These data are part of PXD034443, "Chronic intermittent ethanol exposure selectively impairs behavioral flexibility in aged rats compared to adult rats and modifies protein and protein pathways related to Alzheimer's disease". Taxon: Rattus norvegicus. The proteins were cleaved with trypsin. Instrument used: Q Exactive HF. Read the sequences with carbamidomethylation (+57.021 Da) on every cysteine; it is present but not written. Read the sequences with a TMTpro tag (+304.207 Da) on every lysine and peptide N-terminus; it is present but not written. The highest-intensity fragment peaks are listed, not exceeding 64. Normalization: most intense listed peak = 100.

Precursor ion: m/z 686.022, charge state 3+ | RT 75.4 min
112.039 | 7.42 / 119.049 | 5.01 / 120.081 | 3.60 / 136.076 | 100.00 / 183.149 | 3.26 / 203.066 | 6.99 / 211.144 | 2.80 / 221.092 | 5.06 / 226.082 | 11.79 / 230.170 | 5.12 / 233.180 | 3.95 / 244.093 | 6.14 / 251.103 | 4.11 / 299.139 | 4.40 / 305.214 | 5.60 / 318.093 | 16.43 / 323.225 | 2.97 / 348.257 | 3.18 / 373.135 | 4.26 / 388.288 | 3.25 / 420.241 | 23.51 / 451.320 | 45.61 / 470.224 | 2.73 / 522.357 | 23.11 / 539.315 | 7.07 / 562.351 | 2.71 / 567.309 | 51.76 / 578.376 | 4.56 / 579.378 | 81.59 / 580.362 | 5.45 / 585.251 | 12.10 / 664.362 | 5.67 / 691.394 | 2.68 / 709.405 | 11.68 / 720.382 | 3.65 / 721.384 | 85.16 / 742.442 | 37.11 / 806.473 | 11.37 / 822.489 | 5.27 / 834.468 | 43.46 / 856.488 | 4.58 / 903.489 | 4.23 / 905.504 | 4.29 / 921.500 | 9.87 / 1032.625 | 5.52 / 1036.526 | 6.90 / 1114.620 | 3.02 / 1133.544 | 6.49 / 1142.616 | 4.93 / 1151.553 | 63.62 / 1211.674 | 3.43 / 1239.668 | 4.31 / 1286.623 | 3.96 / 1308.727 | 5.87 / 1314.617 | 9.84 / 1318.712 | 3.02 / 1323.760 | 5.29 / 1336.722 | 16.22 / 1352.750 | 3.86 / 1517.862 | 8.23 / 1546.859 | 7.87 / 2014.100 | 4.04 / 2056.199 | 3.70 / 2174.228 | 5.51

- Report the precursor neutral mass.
  Multiplying (m/z − 1.00728) by 3 gives a neutral mass of 2055.044 Da.

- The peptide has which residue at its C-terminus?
  Lysine, symbol K.

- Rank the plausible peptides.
  DFPGLSDDYYGAK
Assignment confidence: near certain, 99%

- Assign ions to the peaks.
  451.320  y1
522.357  y2
579.378  y3
742.442  y4
905.504  y5
420.241  b1
567.309  b2
664.362  b3
721.384  b4
834.468  b5
921.500  b6
1036.526  b7
1151.553  b8
1314.617  b9
562.351  y3-NH3
903.489  b6-H2O
1133.544  b8-H2O
539.315  a2
806.473  a5
1286.623  a9
203.066  internal SD
221.092  internal YG
318.093  internal SDD
470.224  internal PGLSD
585.251  internal PGLSDD
120.081  imm F
136.076  imm Y
305.214  tag ion

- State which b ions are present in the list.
  b1, b2, b3, b4, b5, b6, b7, b8 and b9.

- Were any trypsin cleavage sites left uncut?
  No, none.

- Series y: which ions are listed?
  y1, y2, y3, y4 and y5.